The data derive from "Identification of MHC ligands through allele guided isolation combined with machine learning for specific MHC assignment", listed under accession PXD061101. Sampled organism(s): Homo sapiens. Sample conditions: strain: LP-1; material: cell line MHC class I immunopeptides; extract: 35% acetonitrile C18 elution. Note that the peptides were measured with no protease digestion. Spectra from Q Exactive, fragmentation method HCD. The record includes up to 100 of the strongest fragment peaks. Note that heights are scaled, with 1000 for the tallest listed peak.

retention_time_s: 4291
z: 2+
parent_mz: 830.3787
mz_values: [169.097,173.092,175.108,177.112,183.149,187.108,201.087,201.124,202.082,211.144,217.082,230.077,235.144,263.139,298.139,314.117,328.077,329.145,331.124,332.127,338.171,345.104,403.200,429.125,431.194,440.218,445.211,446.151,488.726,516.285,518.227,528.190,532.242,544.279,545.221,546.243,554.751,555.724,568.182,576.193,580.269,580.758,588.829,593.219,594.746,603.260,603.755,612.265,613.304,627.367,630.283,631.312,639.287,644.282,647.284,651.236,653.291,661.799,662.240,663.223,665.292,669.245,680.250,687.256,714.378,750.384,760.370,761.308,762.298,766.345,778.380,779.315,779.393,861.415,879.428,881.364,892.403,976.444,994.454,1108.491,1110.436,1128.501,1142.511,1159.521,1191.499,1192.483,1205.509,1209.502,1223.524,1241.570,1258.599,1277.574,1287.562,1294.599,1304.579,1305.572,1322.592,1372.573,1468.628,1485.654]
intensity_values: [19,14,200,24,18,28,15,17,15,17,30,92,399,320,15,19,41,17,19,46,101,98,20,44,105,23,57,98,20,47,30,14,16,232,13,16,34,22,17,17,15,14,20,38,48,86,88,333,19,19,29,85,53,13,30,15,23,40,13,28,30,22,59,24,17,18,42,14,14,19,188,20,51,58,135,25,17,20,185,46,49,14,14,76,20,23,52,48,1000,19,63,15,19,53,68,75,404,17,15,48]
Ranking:
1. IPSM[Oxidation]VSFTDNDVYVG: weak
2. PISM[Oxidation]VSFTDNDVYVG: weak
These differ by one swap of neighbours.
Ion assignments (best match):
175.11	y2+ +VG
338.17	y3+ +Y
211.14	b2+ +IP
445.21	b4+ +SM[Oxidation]
544.28	b5+ +V
631.31	b6+ +S
778.38	b7+ +F
879.43	b8+ +T
994.45	b9+ +D
1108.49	b10+ +N
1223.52	b11+ +D
1322.59	b12+ +V
1485.65	b13+ +Y
613.30	b6-H2O+
714.38	b7-CH4SO+
760.37	b7-H2O+
861.42	b8-H2O+
976.44	b9-H2O+
1159.52	b11-CH4SO+
1205.51	b11-H2O+
1258.60	b12-CH4SO+
1304.58	b12-H2O+
1305.57	b12-NH3+
1468.63	b13-NH3+
183.15	a2+
516.29	a5+
750.38	a7+
1294.60	a12+
169.10	VS-H2O internal
187.11	VS internal
202.08	DN-CO internal
217.08	TD internal
230.08	DN internal
235.14	VY-CO internal
263.14	VY internal
314.12	PSM[Oxidation]-H2O internal
329.15	NDV internal
331.12	TDN internal
332.13	PSM[Oxidation] internal
345.10	DND internal
431.19	PSM[Oxidation]V internal
446.15	TDND internal
518.23	PSM[Oxidation]VS internal
665.29	PSM[Oxidation]VSF internal